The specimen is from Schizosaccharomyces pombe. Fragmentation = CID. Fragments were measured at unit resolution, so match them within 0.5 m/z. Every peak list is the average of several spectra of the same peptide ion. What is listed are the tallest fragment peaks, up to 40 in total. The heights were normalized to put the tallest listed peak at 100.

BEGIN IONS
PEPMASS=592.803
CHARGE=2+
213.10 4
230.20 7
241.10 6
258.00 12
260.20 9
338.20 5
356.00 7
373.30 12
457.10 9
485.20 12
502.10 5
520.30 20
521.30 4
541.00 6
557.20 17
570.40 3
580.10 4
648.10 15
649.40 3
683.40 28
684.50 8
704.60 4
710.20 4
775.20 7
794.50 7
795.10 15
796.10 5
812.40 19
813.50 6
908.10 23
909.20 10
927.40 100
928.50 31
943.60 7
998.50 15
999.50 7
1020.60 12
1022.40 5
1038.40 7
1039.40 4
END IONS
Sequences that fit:
  WADEYFLIK (99%)
PTMs: none | Molecular formula: C59H81N11O15 | Share of listed intensity explained: 66% | Backbone bonds with an ion: 8 of 8 | Protein: Probable oxygen-dependent coproporphyrinogen-III oxidase (hem13, Q9UTE2) | Protein positions: 178-186 | Residues the ladder does not order: none
Identified fragments: {"260.20": "y2", "373.30": "y3", "520.30": "y4", "683.40": "y5", "812.40": "y6", "927.40": "y7", "998.50": "y8", "258.00": "b2", "502.10": "b4", "1038.40": "b8", "794.50": "y6-H2O", "241.10": "b2-NH3", "1020.60": "b8-H2O", "230.20": "a2", "521.30": "y4 iso1", "684.50": "y5 iso1", "813.50": "y6 iso1", "928.50": "y7 iso1", "999.50": "y8 iso1", "1039.40": "b8 iso1"}